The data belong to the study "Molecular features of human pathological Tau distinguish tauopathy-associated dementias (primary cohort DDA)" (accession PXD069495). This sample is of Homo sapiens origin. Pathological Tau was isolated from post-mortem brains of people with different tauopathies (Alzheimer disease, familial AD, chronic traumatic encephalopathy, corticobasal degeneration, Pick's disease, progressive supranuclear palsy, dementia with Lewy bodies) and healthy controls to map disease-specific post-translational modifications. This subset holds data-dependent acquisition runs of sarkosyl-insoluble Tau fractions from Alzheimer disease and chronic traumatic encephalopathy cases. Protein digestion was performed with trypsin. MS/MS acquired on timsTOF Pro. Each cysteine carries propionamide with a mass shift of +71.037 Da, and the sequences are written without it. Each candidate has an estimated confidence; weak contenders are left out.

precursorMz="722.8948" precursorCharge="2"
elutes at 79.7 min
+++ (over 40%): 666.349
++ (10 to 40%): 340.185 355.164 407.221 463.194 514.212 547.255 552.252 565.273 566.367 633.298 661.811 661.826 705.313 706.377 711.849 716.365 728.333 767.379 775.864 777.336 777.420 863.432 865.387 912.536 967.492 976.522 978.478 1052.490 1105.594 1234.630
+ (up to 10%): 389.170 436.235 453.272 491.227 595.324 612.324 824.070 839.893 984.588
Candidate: IPEGASLAMSLIDK
Reliability: 0.90
Chemical formula: C63H109N15O21S | Calculated monoisotopic mass: 1443.7643 Da | Mass error: +7.4 ppm | Matched intensity: 30% | Protein match: Plexin-D1 (PLXND1, Q9Y4D7) | Taxon: Homo sapiens | Neutral mass: 1443.775 Da | Order taken from the database: G4-L7, M9-K14
Matched peaks:
  666.349 y13^2
  340.185 b3
  777.420 y7
  1234.630 y12
  1105.594 y11
  706.377 y6
  355.164 internal-PEGA